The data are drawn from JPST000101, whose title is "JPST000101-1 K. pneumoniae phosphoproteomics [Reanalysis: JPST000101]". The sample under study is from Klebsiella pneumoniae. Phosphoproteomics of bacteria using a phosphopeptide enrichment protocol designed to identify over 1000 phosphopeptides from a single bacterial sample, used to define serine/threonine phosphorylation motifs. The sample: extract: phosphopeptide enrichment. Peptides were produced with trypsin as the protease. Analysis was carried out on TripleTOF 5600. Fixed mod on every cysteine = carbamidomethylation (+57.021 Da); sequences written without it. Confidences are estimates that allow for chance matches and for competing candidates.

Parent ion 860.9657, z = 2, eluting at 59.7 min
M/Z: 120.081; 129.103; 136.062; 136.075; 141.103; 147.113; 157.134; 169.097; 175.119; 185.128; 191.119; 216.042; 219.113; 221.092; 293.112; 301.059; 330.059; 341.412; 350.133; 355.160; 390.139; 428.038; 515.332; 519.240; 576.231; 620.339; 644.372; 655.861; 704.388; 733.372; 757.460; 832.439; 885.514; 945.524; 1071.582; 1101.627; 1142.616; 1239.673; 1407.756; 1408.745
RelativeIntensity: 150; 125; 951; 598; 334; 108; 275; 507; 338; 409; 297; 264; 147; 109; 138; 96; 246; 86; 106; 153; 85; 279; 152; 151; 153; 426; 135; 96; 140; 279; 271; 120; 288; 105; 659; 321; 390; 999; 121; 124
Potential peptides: {"LAEPAPAGEQLENILR": 0.99}
Modified residues: none
Monoisotopic mass: 1719.9155 Da
Precursor mass error: +0.8 ppm
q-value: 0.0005
Fragment assignments: PA-CO internal (141.103), a2+ (157.134), PA internal (169.097), y1+ (175.119), b2+ (185.128), PAGE internal (355.160), y4+ (515.332), y11++ (620.339), y5+ (644.372), y12++ (655.861), y13++ (704.388), y6+ (757.460), y7+ (885.514), y9+ (1071.582), y10+ (1142.616), y11+ (1239.673), y13+ (1407.756)
Likely interfering peptide: YDDNIGVIVLTGEGEK, 2+, precursor 861.43. Ions: y1+ (147.113), y5+ (519.240), y7+ (733.372), y8+ (832.439), y9+ (945.524)